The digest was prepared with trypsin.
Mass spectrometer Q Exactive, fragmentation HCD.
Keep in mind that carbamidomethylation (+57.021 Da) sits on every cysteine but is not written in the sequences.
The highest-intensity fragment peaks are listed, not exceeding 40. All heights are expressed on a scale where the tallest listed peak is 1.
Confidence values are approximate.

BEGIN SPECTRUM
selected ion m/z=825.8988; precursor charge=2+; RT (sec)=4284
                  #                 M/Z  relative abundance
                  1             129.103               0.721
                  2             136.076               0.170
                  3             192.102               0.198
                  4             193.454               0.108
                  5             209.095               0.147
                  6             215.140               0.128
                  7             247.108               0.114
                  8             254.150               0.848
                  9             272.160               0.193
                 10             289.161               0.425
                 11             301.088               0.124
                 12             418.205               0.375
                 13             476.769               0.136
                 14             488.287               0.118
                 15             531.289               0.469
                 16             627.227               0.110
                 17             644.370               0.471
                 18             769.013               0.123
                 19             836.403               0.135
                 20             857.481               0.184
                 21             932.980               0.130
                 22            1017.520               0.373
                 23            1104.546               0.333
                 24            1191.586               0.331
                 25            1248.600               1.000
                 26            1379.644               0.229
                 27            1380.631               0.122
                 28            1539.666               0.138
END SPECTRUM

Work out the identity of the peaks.
m/z 289.161: y(2)
m/z 418.205: y(3)
m/z 531.289: y(4)
m/z 644.370: y(5)
m/z 857.481: y(7)
m/z 1017.520: y(8)
m/z 1104.546: y(9)
m/z 1191.586: y(10)
m/z 1248.600: y(11)
m/z 1379.644: y(12)
m/z 272.160: b(3)
m/z 254.150: b(3)-H2O

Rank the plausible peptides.
ASLMGSSCNVIIENR - near certain, 99%

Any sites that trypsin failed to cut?
The peptide contains none.

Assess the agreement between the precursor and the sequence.
The theoretical value, m/z 825.9005, yields a relative error of -2.1 ppm.

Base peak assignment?
The annotation at m/z 1248.600 is y(11), which stands for the last 11 residues (GSSCNVIIENR), charge 1+.

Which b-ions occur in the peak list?
b3.